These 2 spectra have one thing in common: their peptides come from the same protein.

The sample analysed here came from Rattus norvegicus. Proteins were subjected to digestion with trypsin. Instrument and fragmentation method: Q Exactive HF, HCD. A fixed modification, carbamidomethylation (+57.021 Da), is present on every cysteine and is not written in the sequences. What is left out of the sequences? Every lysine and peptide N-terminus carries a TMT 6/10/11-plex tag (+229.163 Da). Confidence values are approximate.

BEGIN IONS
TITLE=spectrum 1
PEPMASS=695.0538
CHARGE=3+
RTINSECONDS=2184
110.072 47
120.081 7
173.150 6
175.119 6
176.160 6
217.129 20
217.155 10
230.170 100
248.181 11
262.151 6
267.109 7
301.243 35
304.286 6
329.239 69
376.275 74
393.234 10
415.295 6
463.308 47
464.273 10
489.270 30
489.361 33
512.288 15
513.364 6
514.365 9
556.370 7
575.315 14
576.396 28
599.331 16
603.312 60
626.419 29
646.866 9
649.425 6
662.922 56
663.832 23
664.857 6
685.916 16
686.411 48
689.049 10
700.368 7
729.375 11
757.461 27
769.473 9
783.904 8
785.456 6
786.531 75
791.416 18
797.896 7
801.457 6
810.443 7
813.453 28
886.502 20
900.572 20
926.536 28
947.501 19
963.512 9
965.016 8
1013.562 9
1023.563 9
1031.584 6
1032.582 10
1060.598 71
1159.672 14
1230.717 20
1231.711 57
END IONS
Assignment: YAPTEVGLHEMHIK, 99%
Interpreted peaks:
- 230.17: tag ion
- 376.28: y1
- 1060.60: b8
- 110.07: immonium H
- 489.36: y2
- 626.42: y3
- 757.46: y4
- 886.50: y5
- 947.50: b7
- 791.42: b5
- 599.33: b9++
- 512.29: y6++
- 729.38: b11++
- 393.23: b1
- 464.27: b2
- 689.05: precursor-H2O+++
- 646.87: y9++
- 1023.56: y6
- 797.90: b12++
- 810.44: y12++

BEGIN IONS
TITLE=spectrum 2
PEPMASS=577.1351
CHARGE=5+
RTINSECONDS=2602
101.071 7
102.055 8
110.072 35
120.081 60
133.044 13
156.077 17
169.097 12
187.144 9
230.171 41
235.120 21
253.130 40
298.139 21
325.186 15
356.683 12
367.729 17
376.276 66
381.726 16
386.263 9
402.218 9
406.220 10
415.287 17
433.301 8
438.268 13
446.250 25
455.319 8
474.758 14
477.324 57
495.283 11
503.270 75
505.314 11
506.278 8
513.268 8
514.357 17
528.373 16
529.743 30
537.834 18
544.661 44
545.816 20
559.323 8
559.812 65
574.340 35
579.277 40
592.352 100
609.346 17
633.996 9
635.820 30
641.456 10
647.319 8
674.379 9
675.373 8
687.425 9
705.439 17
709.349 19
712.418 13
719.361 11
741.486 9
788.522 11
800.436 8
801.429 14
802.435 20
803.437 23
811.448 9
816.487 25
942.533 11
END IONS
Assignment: AHGPGLEGGLVGKPAEFTIDTK, 99%
Interpreted peaks:
- 503.27: b9++
- 376.28: y1
- 559.81: b10++
- 120.08: immonium F
- 477.32: y2
- 544.66: b13+++
- 230.17: tag ion
- 110.07: immonium H
- 574.34: y3-H2O
- 446.25: b7++
- 816.49: b13++
- 298.14: internal PAE
- 705.44: y4
- 415.29: internal GK
- 514.36: internal VGK
- 609.35: b11++
- 381.73: b6++
- 325.19: b5++
- 474.76: b8++
- 438.27: b2
- 169.10: internal PA
- 495.28: b3
- 687.43: y4-H2O
- 102.06: immonium E
- 455.32: internal KP

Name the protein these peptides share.
Filamin B (Flnb, A0A0G2JXT8).